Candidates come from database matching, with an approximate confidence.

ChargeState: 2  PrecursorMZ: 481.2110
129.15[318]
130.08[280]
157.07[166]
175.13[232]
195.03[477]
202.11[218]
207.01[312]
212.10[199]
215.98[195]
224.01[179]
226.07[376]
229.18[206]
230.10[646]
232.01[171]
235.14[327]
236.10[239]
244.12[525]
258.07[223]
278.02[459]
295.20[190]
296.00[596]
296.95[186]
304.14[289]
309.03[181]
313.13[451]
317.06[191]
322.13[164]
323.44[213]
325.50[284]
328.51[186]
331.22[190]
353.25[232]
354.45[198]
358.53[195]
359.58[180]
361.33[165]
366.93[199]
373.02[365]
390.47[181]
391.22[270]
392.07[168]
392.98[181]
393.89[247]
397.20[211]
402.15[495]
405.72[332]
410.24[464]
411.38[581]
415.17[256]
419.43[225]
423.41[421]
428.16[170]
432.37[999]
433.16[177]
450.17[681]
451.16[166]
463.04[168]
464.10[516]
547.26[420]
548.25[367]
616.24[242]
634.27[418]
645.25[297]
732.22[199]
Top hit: TQSPHS(ph)PK, confident, 98%
Chemical formula: C37H61N12O16P
Precursor error: +0.9 ppm
Protein's organism: Mus musculus
Neutral mass: 960.407 Da
Fragment assignments:
129.15[318] "y1-H2O"
130.08[280] "?"
157.07[166] "?"
175.13[232] "?"
195.03[477] "?"
202.11[218] "a2"
207.01[312] "?"
212.10[199] "b2-H2O"
215.98[195] "?"
224.01[179] "?"
226.07[376] "y2-H2O or y4-H3PO4++"
229.18[206] "?"
230.10[646] "b2"
232.01[171] "?"
235.14[327] "?"
236.10[239] "?"
244.12[525] "y2"
258.07[223] "?"
278.02[459] "?"
295.20[190] "?"
296.00[596] "?"
296.95[186] "?"
304.14[289] "?"
309.03[181] "?"
313.13[451] "y3-H3PO4"
317.06[191] "b3"
322.13[164] "?"
323.44[213] "?"
325.50[284] "?"
328.51[186] "?"
331.22[190] "?"
353.25[232] "?"
354.45[198] "?"
358.53[195] "?"
359.58[180] "?"
361.33[165] "?"
366.93[199] "?"
373.02[365] "?"
390.47[181] "?"
391.22[270] "?"
392.07[168] "?"
392.98[181] "?"
393.89[247] "?"
397.20[211] "b4-NH3"
402.15[495] "?"
405.72[332] "?"
410.24[464] "?"
411.38[581] "?"
415.17[256] "?"
419.43[225] "?"
423.41[421] "?"
428.16[170] "?"
432.37[999] "p-H3PO4++"
433.16[177] "?"
450.17[681] "y4-H3PO4"
451.16[166] "y4-H3PO4 isotope"
463.04[168] "?"
464.10[516] "?"
547.26[420] "y5-H3PO4"
548.25[367] "y4"
616.24[242] "?"
634.27[418] "y6-H3PO4"
645.25[297] "y5"
732.22[199] "y6"

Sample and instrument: Sample origin: Mus musculus. Recorded for this sample: material: endothelial cells; extract: phosphopeptide enrichment, Fe-NTA. Note that the instrument was Orbitrap Fusion Lumos. Fragments were measured at unit resolution, so match them within 0.5 m/z.